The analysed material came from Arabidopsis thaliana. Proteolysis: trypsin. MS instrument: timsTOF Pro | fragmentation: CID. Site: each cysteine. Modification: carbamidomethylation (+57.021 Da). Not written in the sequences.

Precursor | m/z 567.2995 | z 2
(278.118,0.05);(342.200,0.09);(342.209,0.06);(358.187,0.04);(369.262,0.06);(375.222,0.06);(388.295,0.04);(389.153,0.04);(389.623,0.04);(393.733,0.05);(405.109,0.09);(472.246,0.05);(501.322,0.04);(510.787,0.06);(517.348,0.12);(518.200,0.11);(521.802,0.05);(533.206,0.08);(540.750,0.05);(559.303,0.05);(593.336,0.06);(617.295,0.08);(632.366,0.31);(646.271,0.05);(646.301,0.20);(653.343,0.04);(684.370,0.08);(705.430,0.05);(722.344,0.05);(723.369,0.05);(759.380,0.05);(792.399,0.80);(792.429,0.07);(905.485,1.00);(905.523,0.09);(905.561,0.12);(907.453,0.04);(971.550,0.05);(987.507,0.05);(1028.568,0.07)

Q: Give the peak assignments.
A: 388.295 (y3); 632.366 (y5); 792.399 (y6); 905.485 (y7); 342.209 (b3); 389.153 (internal-LCD); 405.109 (internal-CDE); 533.206 (internal-CDEK)

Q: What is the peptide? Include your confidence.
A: DILCDEKLK
Match confidence: very strong, 98%
Other candidates: none in contention